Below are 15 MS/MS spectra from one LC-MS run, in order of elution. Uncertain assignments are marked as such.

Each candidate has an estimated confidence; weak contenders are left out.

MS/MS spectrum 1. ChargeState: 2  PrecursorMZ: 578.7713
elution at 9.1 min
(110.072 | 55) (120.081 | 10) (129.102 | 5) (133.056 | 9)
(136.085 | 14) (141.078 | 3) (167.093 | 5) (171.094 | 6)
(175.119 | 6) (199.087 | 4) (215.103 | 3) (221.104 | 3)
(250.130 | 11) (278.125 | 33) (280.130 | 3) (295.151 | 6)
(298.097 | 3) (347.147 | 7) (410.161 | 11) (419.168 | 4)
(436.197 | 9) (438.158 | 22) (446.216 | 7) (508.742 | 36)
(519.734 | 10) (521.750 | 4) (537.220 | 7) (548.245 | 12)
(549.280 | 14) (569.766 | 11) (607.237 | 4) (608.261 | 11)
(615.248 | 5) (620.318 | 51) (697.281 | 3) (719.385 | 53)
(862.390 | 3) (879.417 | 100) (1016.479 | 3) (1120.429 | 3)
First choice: (+26.02)-GGHC(+57.02)VALC(+57.02)TR
P(correct): 85%
Peak annotations:
imm(H) 110.07
y1 175.12
a3 250.13
b3 278.13
int(HC(+57.02)) 298.10
a4 410.16
y3-NH3 419.17
y3 436.20
b4 438.16
y8++ 508.74
b5 537.22
y4 549.28
precursor-H2O++ 569.77
b6 608.26
y5 620.32
y6 719.39
y7-NH3 862.39
y7 879.42
y8 1016.48

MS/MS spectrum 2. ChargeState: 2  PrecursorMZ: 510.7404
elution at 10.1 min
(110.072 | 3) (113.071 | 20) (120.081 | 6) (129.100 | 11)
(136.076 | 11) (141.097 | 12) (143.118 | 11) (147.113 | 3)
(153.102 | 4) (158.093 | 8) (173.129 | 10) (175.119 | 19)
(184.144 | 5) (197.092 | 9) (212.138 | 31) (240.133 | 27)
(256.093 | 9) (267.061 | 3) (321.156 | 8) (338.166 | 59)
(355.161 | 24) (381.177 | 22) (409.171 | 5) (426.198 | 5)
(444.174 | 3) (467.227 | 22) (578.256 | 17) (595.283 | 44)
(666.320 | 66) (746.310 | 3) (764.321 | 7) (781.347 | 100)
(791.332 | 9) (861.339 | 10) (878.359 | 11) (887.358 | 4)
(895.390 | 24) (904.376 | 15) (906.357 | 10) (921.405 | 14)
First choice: (+26.02)-VNDAQEYR
P(correct): 85%
Peak annotations:
imm(Y) 136.08
y1-NH3 158.09
y1 175.12
a2 212.14
b2 240.13
y2-NH3 321.16
b3 355.16
b4-NH3 409.17
b4 426.20
int(DAQE) 444.17
y3 467.23
y4-NH3 578.26
y4 595.28
y5 666.32
y6-NH3 764.32
y6 781.35
y7-NH3 878.36
y7 895.39

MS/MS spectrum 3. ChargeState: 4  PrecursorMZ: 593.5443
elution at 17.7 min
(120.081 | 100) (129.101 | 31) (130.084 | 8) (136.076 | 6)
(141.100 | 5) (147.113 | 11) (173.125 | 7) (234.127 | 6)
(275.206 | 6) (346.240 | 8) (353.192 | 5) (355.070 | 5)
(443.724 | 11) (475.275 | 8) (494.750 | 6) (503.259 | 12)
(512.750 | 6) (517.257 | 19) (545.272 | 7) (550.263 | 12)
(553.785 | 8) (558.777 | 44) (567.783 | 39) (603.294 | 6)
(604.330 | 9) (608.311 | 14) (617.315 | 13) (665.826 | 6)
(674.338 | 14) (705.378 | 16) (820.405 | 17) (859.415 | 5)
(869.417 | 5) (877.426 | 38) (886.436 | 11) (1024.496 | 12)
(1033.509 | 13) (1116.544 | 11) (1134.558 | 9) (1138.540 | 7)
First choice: (+57.02)-KLYHSEAFTVNFGDTEEAKK
P(correct): 35%
Close rivals: KLYH(+57.02)SEAFTVNFGDTEEAKK 25%; KLYHSE(+57.02)AFTVNFGDTEEAKK 5%; K(+57.02)LYHSEAFTVNFGDTEEAKK 5%
Too few site-determining ions to place the modification firmly.
Peak annotations for the first candidate:
imm(F) 120.08
y1-H2O 129.10
imm(Y) 136.08
b2-H2O++ 141.10
y1 147.11
y2 275.21
y6++ 353.19
b7++ 443.72
y9++ 512.75
b8++ 517.26
b9-H2O++ 558.78
b9++ 567.78
y5 604.33
b10-H2O++ 608.31
b10++ 617.32
b11-NH3++ 665.83
b11++ 674.34
y6 705.38
y7 820.41
y8-H2O 859.42
b7-NH3 869.42
y8 877.43
b7 886.44
y9 1024.50
b8 1033.51
b9-H2O 1116.54
b9 1134.56
y10 1138.54

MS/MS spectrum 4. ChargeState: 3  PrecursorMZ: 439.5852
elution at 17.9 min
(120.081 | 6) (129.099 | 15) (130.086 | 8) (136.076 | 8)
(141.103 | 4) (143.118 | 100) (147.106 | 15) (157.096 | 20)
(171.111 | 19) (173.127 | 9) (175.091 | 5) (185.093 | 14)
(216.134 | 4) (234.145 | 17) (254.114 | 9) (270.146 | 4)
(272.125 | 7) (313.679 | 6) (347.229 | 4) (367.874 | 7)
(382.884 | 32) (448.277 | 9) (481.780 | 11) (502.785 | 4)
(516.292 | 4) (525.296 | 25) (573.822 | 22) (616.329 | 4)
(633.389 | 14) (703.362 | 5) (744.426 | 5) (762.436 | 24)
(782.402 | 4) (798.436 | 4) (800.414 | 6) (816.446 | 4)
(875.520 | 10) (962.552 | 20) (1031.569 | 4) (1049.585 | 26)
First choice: GLPSSIEK(+57.02)TISK
P(correct): 75%
Peak annotations:
y1-NH3 130.09
a2 143.12
int(PS-CO) 157.10
b2 171.11
int(PS) 185.09
y2-H2O 216.13
y2 234.15
int(PSS-H2O) 254.11
int(PSS) 272.13
y3 347.23
y10+++ 382.88
y4 448.28
y8++ 481.78
y9-H2O++ 516.29
y9++ 525.30
y10++ 573.82
y5 633.39
y6-H2O 744.43
y6 762.44
y7 875.52
y8 962.55
y9-H2O 1031.57
y9 1049.59

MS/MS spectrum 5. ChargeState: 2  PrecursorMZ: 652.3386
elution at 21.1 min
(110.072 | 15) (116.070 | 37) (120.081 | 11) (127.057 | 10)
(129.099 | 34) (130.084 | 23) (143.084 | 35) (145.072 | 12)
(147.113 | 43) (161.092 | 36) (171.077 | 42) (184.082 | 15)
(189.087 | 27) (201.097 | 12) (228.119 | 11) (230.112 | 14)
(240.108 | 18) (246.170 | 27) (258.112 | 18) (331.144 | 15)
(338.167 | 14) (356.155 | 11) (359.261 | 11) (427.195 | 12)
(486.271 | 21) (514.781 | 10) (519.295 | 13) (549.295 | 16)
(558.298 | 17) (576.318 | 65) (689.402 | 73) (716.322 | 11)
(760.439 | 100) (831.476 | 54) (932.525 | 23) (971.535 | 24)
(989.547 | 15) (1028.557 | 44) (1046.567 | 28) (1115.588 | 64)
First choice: STS(-18.01)GGTAALGC(+57.02)LVK
P(correct): 65%
Close rivals: STSGGT(-18.01)AALGC(+57.02)LVK 10%
Too few site-determining ions to place the modification firmly.
Peak annotations for the first candidate:
y1-NH3 130.08
y1 147.11
a2 161.09
b2-H2O 171.08
b2 189.09
a3 230.11
b3 258.11
int(LGC(+57.02)) 331.14
y10-H2O++ 486.27
y11-H2O++ 514.78
y4 519.30
y12-H2O++ 549.30
y12++ 558.30
y5 576.32
y6 689.40
y7 760.44
y8 831.48
y9 932.53
y10-H2O 971.54
y10 989.55
y11-H2O 1028.56
y11 1046.57
y12 1115.59

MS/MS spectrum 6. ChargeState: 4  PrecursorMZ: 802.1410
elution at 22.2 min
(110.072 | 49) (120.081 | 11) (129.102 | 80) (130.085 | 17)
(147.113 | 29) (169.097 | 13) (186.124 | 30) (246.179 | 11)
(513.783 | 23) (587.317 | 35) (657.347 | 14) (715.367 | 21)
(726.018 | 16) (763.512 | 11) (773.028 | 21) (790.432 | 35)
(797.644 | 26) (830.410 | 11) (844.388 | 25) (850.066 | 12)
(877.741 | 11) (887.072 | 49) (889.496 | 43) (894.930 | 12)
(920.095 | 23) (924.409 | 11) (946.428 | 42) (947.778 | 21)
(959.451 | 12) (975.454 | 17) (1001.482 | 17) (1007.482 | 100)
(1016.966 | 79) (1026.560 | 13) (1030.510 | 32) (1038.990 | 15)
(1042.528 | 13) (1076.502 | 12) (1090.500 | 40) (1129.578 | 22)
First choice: GKWERPFEVK(+57.02)DTEEEDFHVDQVTTVK
P(correct): 85%
Peak annotations:
imm(H) 110.07
imm(F) 120.08
y1-H2O 129.10
y1-NH3 130.09
y1 147.11
b2-NH3 169.10
b2 186.12
y2 246.18
y9++ 513.78
y10++ 587.32
b5 657.35
b11++ 715.37
y18+++ 726.02
b18+++ 773.03
y7 790.43
precursor-H2O++++ 797.64
b13++ 830.41
b20+++ 844.39
b21+++ 887.07
y8 889.50
b14++ 894.93
b22+++ 920.10
y16++ 946.43
b15++ 959.45
y24+++ 1007.48
b16++ 1016.97
y9 1026.56
b8 1030.51
y17++ 1038.99
b17++ 1090.50
b9 1129.58

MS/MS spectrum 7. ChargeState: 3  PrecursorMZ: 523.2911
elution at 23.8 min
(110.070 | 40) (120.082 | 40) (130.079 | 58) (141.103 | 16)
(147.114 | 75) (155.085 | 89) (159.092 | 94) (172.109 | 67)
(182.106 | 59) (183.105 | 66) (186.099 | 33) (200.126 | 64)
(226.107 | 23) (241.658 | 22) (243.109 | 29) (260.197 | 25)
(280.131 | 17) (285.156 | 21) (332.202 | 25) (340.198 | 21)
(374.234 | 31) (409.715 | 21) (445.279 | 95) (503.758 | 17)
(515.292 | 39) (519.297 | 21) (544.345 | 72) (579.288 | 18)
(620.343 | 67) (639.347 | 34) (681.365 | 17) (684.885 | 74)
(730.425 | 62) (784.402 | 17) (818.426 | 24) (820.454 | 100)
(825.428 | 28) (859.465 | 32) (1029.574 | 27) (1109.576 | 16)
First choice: QAPGK(+57.02)GLEWVANIK
P(correct): 70%
Peak annotations:
y1 147.11
imm(W) 159.09
a2 172.11
y2 260.20
b3-NH3 280.13
int(VAN) 285.16
int(PGK(+57.02)) 340.20
y4 445.28
b9-H2O++ 503.76
y9++ 515.29
y5 544.35
b6-NH3 579.29
int(PGK(+57.02)GLE) 639.35
y12++ 684.89
y6 730.43
y7 859.47
y9 1029.57

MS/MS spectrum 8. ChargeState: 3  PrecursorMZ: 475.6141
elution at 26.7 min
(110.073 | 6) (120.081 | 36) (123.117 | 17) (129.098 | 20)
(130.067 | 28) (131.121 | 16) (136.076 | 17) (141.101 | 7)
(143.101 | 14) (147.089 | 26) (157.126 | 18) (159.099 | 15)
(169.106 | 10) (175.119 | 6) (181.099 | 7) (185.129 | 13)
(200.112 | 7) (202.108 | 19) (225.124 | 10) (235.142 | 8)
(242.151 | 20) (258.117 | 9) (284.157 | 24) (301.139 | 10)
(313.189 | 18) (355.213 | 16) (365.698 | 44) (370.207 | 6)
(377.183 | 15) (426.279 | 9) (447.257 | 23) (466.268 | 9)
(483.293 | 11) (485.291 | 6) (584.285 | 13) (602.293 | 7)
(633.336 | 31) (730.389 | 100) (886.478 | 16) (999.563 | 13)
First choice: LQAILGVPWK(+57.02)DK
P(correct): 40%
Close rivals: LQAILGVPWKDK(+57.02) 25%; LQAILGVPWKD(+57.02)K 5%
Too few site-determining ions to place the modification firmly.
Peak annotations for the first candidate:
int(AI) 185.13
b2-NH3 225.12
b2 242.15
b3 313.19
y5++ 365.70
y3 447.26
int(PWK(+57.02)D) 584.29
y4 633.34
y5 730.39
y7 886.48
y8 999.56

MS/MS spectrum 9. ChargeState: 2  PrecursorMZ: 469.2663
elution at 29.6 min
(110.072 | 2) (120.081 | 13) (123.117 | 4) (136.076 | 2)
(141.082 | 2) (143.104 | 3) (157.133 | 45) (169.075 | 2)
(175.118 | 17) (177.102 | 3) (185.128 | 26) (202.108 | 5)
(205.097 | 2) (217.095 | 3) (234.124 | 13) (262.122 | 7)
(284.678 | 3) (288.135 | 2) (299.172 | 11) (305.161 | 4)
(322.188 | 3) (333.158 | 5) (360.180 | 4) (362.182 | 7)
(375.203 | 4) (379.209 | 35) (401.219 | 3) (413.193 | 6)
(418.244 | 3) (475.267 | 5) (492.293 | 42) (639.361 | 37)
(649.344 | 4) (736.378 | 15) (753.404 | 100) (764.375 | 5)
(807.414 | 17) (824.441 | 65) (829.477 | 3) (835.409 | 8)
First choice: LANFLGFR
P(correct): 99%
Peak annotations:
imm(F) 120.08
a2 157.13
y1 175.12
int(GF-CO) 177.10
b2 185.13
int(GF) 205.10
b3 299.17
y2-NH3 305.16
y2 322.19
int(ANF) 333.16
y3-NH3 362.18
int(NFL) 375.20
y3 379.21
y4-NH3 475.27
y4 492.29
y5 639.36
y6-NH3 736.38
y6 753.40
y7-NH3 807.41
y7 824.44

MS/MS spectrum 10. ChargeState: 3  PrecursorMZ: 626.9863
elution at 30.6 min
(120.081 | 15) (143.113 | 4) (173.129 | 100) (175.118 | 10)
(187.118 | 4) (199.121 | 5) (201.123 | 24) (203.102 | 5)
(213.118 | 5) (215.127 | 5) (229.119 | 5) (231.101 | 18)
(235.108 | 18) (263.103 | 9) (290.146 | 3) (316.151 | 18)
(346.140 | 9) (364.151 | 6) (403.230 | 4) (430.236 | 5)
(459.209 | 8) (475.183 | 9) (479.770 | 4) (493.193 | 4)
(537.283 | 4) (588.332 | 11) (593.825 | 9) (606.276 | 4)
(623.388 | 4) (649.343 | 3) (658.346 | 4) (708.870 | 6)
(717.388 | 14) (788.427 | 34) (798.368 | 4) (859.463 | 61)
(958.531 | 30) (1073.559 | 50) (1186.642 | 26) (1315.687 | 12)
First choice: SLDFTELDVAAEK(+57.02)IDR
P(correct): 60%
Close rivals: SLDFTELDVAAE(+57.02)KIDR 15%
Too few site-determining ions to place the modification firmly.
Peak annotations for the first candidate:
imm(F) 120.08
a2 173.13
y1 175.12
b2 201.12
int(LD) 229.12
int(DF-CO) 235.11
int(DF) 263.10
y2 290.15
b3 316.15
int(DFT-H2O) 346.14
int(DFT) 364.15
y3 403.23
y7++ 430.24
int(TELD) 459.21
y8++ 479.77
int(DFTE) 493.19
y9++ 537.28
y10++ 593.83
y11-H2O++ 649.34
y11++ 658.35
y12++ 708.87
y5 717.39
y6 788.43
y7 859.46
y8 958.53
y9 1073.56
y10 1186.64
y11 1315.69

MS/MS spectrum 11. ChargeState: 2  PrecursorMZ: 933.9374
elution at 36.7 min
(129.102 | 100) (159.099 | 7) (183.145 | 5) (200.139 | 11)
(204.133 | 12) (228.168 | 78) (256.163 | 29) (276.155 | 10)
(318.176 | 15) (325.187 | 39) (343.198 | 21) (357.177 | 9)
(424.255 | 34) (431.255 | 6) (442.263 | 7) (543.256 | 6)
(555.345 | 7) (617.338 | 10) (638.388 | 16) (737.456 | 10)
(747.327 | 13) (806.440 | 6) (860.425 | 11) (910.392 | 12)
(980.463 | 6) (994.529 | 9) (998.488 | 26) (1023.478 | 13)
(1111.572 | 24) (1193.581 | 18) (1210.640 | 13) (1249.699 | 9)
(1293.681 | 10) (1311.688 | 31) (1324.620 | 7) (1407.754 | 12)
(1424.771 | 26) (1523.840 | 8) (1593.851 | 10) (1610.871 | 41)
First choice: (+57.02)-GLEWMGIIYPGDSDTR
P(correct): 30%
Close rivals: GLE(+57.02)WMGIIYPGDSDTR 5%
Too few site-determining ions to place the modification firmly.
Peak annotations for the first candidate:
a2 200.14
b3 357.18
b4 543.26
y7 747.33
y8 910.39
y9 1023.48
y11 1193.58
y12 1324.62

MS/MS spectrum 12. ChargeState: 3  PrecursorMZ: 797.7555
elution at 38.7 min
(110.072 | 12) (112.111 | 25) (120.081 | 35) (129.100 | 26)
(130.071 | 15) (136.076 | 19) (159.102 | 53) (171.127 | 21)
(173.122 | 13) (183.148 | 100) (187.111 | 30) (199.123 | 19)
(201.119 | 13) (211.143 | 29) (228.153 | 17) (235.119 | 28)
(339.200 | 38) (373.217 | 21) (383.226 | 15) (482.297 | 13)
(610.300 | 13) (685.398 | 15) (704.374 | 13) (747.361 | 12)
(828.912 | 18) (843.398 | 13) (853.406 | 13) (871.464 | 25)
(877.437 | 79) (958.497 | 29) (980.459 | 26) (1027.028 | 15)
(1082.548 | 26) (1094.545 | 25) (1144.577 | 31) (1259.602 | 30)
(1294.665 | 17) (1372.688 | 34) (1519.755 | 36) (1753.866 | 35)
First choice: (+26.02)-ALQVTVPHFLDWSGEALQPTR
P(correct): 85%
Peak annotations:
imm(H) 110.07
imm(F) 120.08
a2 183.15
y3++ 187.11
b2 211.14
int(PH) 235.12
b3 339.20
y3 373.22
int(PHFLD) 610.30
y6 685.40
y14++ 828.91
y8 871.46
y15++ 877.44
y9 958.50
y18++ 1027.03
y19-NH3++ 1082.55
y10 1144.58
y11 1259.60
y12 1372.69
y13 1519.76
y15 1753.87

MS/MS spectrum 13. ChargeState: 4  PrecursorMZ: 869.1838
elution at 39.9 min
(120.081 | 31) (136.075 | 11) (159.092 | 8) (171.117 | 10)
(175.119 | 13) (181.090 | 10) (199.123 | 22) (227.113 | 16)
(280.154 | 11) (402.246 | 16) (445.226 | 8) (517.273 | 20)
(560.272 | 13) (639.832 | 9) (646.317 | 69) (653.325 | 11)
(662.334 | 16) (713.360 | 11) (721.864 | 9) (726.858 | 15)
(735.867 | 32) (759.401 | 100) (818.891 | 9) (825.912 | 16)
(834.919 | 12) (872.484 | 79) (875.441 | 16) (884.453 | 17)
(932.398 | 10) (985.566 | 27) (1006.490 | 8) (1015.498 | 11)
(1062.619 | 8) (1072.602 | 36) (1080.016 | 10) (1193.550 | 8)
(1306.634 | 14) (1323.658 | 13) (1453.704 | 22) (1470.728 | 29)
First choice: QK(+57.02)DVDKEFYLFPTVFDENESLLLEDNIR
P(correct): 25%
Close rivals: QKDVDK(+57.02)EFYLFPTVFDENESLLLEDNIR 25%; QKDVDKE(+57.02)FYLFPTVFDENESLLLEDNIR 5%; QKD(+57.02)VDKEFYLFPTVFDENESLLLEDNIR 5%
Too few site-determining ions to place the modification firmly.
Peak annotations for the first candidate:
imm(F) 120.08
imm(Y) 136.08
y1 175.12
y3 402.25
y4 517.27
int(PTVFD) 560.27
y5 646.32
b10-H2O++ 653.33
b10++ 662.33
b11-H2O++ 726.86
b11++ 735.87
y6 759.40
b13-H2O++ 825.91
b13++ 834.92
y7 872.48
b14-H2O++ 875.44
b14++ 884.45
y8 985.57
b16-H2O++ 1006.49
b16++ 1015.50
y9 1072.60
b17++ 1080.02
b9-NH3 1193.55
b10-NH3 1306.63
b10 1323.66
b11-NH3 1453.70
b11 1470.73

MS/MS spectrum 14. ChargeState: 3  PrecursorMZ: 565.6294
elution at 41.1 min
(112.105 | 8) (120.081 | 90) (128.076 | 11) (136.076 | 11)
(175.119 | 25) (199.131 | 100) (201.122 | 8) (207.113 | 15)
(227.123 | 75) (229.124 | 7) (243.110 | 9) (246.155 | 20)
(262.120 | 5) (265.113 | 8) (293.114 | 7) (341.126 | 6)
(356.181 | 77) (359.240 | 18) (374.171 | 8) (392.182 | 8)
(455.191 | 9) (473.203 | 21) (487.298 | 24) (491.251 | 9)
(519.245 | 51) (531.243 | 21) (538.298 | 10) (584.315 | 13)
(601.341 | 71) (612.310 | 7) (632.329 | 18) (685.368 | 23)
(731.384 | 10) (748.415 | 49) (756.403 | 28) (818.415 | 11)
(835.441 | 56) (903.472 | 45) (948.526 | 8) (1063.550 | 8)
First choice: (+26.02)-SLEYLDLSFNQIAR
P(correct): 90%
Peak annotations:
imm(F) 120.08
imm(Y) 136.08
y1 175.12
int(LS) 201.12
int(NQ) 243.11
y2 246.16
int(FN) 262.12
int(EY) 293.11
b3 356.18
y3 359.24
int(YLD) 392.18
y4 487.30
a4 491.25
b4 519.25
y5-NH3 584.32
y5 601.34
b5 632.33
y6-NH3 731.38
y6 748.42
y7-NH3 818.42
y7 835.44
y8 948.53
y9 1063.55

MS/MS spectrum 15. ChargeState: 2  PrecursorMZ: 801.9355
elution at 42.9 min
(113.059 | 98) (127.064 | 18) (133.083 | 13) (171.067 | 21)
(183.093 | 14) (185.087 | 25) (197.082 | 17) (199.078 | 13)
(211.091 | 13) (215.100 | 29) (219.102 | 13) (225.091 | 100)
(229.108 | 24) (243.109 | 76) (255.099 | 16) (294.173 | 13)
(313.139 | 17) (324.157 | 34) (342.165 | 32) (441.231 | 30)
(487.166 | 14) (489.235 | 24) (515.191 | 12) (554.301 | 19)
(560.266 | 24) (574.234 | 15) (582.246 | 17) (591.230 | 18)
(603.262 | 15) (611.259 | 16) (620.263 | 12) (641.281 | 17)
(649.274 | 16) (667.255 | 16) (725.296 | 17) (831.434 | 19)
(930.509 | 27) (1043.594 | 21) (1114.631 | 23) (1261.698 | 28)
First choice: (+26.02)-DTVFALVNYIFFK
P(correct): 40%
Peak annotations:
a2 215.10
b3-H2O 324.16
b3 342.17
b4 489.24
b5 560.27
y6 831.43
y7 930.51
y8 1043.59
y9 1114.63
y10 1261.70

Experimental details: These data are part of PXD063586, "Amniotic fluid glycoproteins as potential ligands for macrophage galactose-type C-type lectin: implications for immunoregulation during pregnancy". Organism(s): Homo sapiens. The peptides result from digestion with trypsin. Acquisition was done on Orbitrap Exploris 480.